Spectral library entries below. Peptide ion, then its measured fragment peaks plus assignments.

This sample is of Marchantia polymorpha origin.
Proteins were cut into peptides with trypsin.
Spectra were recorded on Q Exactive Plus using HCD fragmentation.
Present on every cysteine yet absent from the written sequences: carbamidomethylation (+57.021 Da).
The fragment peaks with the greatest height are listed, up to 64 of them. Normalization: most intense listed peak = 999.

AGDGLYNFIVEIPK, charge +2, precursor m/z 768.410
	(101.0711,58) a2
	(120.0805,97) imm. F
	(129.0654,152) b2
	(129.1015,124) y1-H2O
	(133.0853,47)
	(136.0753,158) imm. Y
	(143.1174,69) int(GL-CO)
	(147.1123,162) y1
	(171.1119,69) int(GL)
	(175.1184,83)
	(187.1434,69)
	(197.1274,115)
	(215.1382,61)
	(216.0971,117) a3
	(226.1535,145) y2-H2O
	(229.1173,60) int(VE)
	(230.0757,134) int(GDG)
	(244.0924,139) b3
	(244.1643,999) y2
	(254.1481,47)
	(278.1118,67) int(YN)
	(286.1388,92) int(DGL)
	(287.1345,80)
	(297.1535,61)
	(301.1129,266) b4
	(312.1541,95)
	(315.1664,103)
	(325.1494,66)
	(342.2006,82) int(IVE)
	(343.1602,66) int(GDGL)
	(357.2479,230) y3
	(358.1704,61)
	(368.1910,188)
	(369.1757,101)
	(375.2015,89) int(NFI)
	(386.2019,549) a5
	(396.1835,98) b5-H2O
	(414.1963,185) b5
	(425.1794,55) int(YNF)
	(486.2916,157) y4
	(489.2687,69) int(FIVE)
	(501.3115,62)
	(504.2415,61)
	(549.2628,93) a6
	(559.2458,51) b6-H2O
	(577.2578,69) b6
	(585.3597,200) y5
	(603.3085,179)
	(614.3953,87)
	(674.2763,84) b7-NH3
	(698.4413,222) y6
	(716.3928,87)
	(759.4007,49) parent-H2O++
	(766.3697,131)
	(821.3409,62) b8-NH3
	(838.3676,48) b8
	(845.5063,218) y7
	(862.4245,56)
	(879.4567,84)
	(936.5025,73)
	(959.5552,421) y8
	(1122.6163,632) y9
	(1160.5939,64)
	(1292.6923,62)
Probability correct: 99%

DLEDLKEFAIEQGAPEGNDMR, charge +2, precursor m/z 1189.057
	(129.1019,267)
	(132.1170,188)
	(132.1724,193)
	(147.1128,144)
	(175.1181,448) y1
	(197.1280,159)
	(201.1223,173) a2
	(204.0860,175)
	(229.1182,217) b2
	(266.1488,246)
	(284.1587,341)
	(306.1585,867) y2
	(355.2324,185)
	(358.1597,159) b3
	(365.2154,201)
	(383.2272,705)
	(454.2999,168)
	(466.2644,261)
	(473.1852,712) b4
	(482.2985,373)
	(484.2772,169)
	(558.2726,187) a5
	(565.3321,416)
	(583.3448,436)
	(586.2700,338) b5
	(592.2474,345) y5
	(682.3716,142)
	(818.3436,999) y7
	(819.3361,159)
	(843.4045,479) b7
	(846.4358,282)
	(896.4119,227) y16++
	(897.9691,464)
	(937.4963,161)
	(946.4067,416) y9
	(948.4918,182)
	(952.9588,245) y17++
	(953.4597,458) y17++ isotope
	(955.5047,145)
	(990.4673,263) b8
	(1030.5261,977)
	(1057.4238,145) y10-NH3
	(1061.5000,234) b9
	(1074.4575,308) y10
	(1075.4790,151)
	(1151.6183,256)
	(1174.5770,192) b10
	(1180.0405,232) parent-H2O++
	(1180.5510,499) parent-NH3++
	(1181.0203,292)
	(1203.4950,705) y11
	(1226.6533,915)
	(1303.6190,166) b11
	(1316.5699,328) y12
	(1387.6095,296) y13
	(1422.7900,659)
	(1423.7618,311)
	(1509.7792,292)
	(1534.6847,421) y14
	(1559.7208,145)
	(1663.7319,475) y15
	(1664.7089,291)
	(1794.9347,970)
	(1895.9667,257)
Probability correct: 99%

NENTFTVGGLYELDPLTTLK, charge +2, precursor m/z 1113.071
	(120.0807,46) imm. F
	(147.1126,47) y1
	(157.7527,62)
	(157.8642,33)
	(216.0976,142) a2
	(226.0826,35) b2-H2O
	(244.0923,256) b2
	(260.1968,43) y2
	(327.1293,29)
	(345.1537,33) int(NTF-H2O)
	(358.1348,130) b3
	(361.2439,104) y3
	(363.1649,27) int(NTF)
	(414.1606,29)
	(441.1720,175) b4-H2O
	(442.1592,54) b4-NH3
	(446.2031,72)
	(459.1822,240) b4
	(462.2911,97) y4
	(464.2122,31) int(NTFT)
	(474.1961,29)
	(543.2207,41)
	(545.2687,52)
	(560.2457,42)
	(561.2337,51)
	(571.2155,37)
	(578.2573,31) a5
	(588.2391,117) b5-H2O
	(589.2312,52)
	(606.2508,82) b5
	(623.2742,55)
	(641.2814,37)
	(671.2778,50)
	(672.2650,65)
	(672.4276,863) y6
	(673.2550,42)
	(689.2869,126) b6-H2O
	(690.2722,91) b6-NH3
	(707.2972,84) b6
	(743.3391,49)
	(744.3276,28)
	(753.3158,35)
	(754.3030,37)
	(770.3416,84)
	(771.3309,151)
	(772.3181,45)
	(787.4534,164) y7
	(788.3469,143)
	(806.3661,55) b7
	(845.3704,26) b8-H2O
	(900.5366,122) y8
	(1016.4673,30) b10-NH3
	(1029.5804,157) y9
	(1104.0641,37) parent-H2O++
	(1104.5516,30) parent-NH3++
	(1192.6439,319) y10
	(1305.7285,87) y11
	(1362.7493,245) y12
	(1401.7550,35) y13-H2O
	(1419.7706,999) y13
	(1518.8385,272) y14
	(1619.8885,305) y15
	(1766.9518,99) y16
	(1868.0081,32) y17
Probability correct: 99%

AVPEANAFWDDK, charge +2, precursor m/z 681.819
	(101.0713,19)
	(107.3817,26)
	(120.0806,31) imm. F
	(129.1021,101) y1-H2O
	(130.0647,22)
	(130.0859,46) y1-NH3
	(143.1175,413) a2
	(147.1124,122) y1
	(159.0913,22) imm. W
	(171.1124,144) b2
	(185.1644,118)
	(187.1436,97)
	(191.0841,23)
	(199.1071,314) int(PE-CO)
	(213.1591,40)
	(215.1385,33)
	(216.0972,28)
	(219.0788,36)
	(226.1177,19)
	(227.1019,399) int(PE)
	(234.1447,18)
	(244.1280,22) y2-H2O
	(262.1390,228) y2
	(298.1389,147) int(PEA)
	(333.1551,26) int(NAF)
	(360.1946,24)
	(377.1653,98) y3
	(395.1534,27)
	(412.1813,69) int(PEAN)
	(417.1411,18) int(WDD)
	(455.2199,25)
	(466.1925,40)
	(483.2169,61) int(PEANA)
	(545.2346,21) y4-H2O
	(563.2441,155) y4
	(587.7594,50) y10-H2O++
	(588.2532,60) y10-NH3++
	(596.7656,999) y10++
	(602.2920,25)
	(613.2617,24)
	(630.2877,57) int(PEANAF)
	(650.3599,37)
	(688.3493,70)
	(710.3128,158) y5
	(748.4178,27)
	(781.3493,107) y6
	(807.9274,30)
	(816.4436,21)
	(843.4476,38)
	(861.4994,30)
	(895.3902,140) y7
	(929.5221,22)
	(931.3905,76)
	(932.5428,23)
	(966.4289,471) y8
	(1044.5507,28)
	(1046.4192,37)
	(1077.4567,38) y9-H2O
	(1095.4707,250) y9
	(1106.4380,17)
	(1143.6250,36)
	(1147.6323,45)
	(1192.5217,248) y10
	(1299.6965,31)
Probability correct: 99%

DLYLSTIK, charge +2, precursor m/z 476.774
	(120.0809,45)
	(129.1025,63) y1-H2O
	(130.0865,39) y1-NH3
	(136.0755,668) imm. Y
	(141.1021,32)
	(143.1178,71)
	(147.1126,124) y1
	(149.0448,19)
	(156.1017,35)
	(167.0549,48)
	(169.1334,14)
	(171.1128,16)
	(183.1126,84)
	(184.0963,19)
	(187.1443,20)
	(197.1284,25)
	(201.1230,999) a2
	(207.1124,420)
	(221.0838,16)
	(225.0421,51)
	(229.1179,172) b2
	(233.1643,44)
	(235.1073,193)
	(239.0945,110)
	(244.1284,17)
	(249.1592,108) int(LY-CO)
	(260.1965,77) y2
	(261.1586,30)
	(262.1388,96)
	(263.1029,14)
	(277.1539,84) int(LY)
	(284.1601,64) int(LST-H2O)
	(295.1028,70)
	(299.0606,55)
	(302.1700,29) int(LST)
	(312.1547,65)
	(313.1124,21)
	(346.1755,37)
	(347.1600,14)
	(348.1895,23)
	(349.1884,15)
	(361.2050,14)
	(361.2441,46) y3
	(369.1203,56)
	(377.1829,18)
	(392.1815,25) b3
	(395.2281,14)
	(397.2436,19)
	(429.2132,26)
	(440.2508,22)
	(447.2225,67)
	(448.2159,16)
	(448.2757,213) y4
	(458.2602,363)
	(458.3251,18)
	(465.2329,19) int(YLST)
	(550.3179,16)
	(560.3058,14)
	(561.3600,240) y5
	(587.3190,17)
	(605.3289,164)
	(718.4113,153)
	(724.4224,490) y6
	(781.3790,44)
Probability correct: 90%